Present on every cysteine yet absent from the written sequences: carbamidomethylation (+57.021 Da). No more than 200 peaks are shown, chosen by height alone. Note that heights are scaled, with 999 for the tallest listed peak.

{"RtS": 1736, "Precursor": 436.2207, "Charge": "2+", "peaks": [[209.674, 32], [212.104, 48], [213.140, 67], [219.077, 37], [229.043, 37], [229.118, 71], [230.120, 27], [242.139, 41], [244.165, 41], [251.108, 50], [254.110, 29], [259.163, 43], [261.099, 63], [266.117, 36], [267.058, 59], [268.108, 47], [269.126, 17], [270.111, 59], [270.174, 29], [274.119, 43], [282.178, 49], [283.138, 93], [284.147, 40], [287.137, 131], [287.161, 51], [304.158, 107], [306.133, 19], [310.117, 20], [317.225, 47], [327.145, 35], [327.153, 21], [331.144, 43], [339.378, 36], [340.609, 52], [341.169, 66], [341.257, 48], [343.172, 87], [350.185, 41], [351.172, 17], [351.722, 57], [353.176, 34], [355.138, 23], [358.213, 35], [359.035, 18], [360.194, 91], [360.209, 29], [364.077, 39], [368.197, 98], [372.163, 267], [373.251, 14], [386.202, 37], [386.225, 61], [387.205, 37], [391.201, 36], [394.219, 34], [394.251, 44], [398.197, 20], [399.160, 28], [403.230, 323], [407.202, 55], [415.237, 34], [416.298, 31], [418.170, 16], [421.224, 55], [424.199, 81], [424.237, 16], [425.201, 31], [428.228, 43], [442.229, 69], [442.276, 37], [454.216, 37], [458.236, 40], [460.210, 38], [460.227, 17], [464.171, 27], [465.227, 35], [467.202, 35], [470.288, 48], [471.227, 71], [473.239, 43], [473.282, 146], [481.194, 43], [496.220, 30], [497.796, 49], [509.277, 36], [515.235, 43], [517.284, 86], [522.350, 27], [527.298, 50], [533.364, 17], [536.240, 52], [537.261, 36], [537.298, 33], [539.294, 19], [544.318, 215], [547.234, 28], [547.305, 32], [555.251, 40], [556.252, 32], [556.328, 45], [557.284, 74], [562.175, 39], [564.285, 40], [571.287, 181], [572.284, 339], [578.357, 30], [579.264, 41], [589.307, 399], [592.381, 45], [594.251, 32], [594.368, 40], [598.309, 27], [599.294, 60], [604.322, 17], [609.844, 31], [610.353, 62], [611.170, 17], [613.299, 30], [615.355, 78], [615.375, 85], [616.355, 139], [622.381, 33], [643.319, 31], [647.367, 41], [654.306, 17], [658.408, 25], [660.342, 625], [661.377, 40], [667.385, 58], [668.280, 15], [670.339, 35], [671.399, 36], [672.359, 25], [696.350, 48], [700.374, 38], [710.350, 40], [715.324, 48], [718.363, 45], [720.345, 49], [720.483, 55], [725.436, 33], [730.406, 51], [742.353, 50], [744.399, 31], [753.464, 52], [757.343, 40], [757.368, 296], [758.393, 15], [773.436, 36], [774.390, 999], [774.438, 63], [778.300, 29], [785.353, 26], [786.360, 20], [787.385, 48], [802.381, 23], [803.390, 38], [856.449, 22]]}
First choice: PNAWVER (98%)
PTMs: none; Formula: C39H58N12O11; Calculated mass: 870.4348 Da; Cleavages seen: 5 of 6; Protein match: Beta-galactosidase (lacZ, Q8X685); Position in protein: 804-810; Taxon: Escherichia coli; Observed mass: 870.427 Da; Specificity: one end was not made by the enzyme
Assignments:
ion	m/z
y6	774.390
y5	660.342
y4	589.307
y4-NH3	572.284
y3	403.230
y6-NH3	757.368
int. NAW	372.163
y4-H2O	571.287
y2-NH3	287.137
y2	304.158
b3	283.138
b2	212.104
y3-NH3	386.202
b3-NH3	266.117
y5-NH3	643.319

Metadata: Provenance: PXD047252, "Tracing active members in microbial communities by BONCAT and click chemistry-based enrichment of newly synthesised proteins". Species listed for the study: Saccharomyces cerevisiae and Escherichia coli str. K-12 substr. W3110. The sample: extract: newly synthesised protein eluate (amino acid-blocked streptavidin beads). Protease for the digest: trypsin. The spectra were recorded on Bruker Daltonics timsTOF series.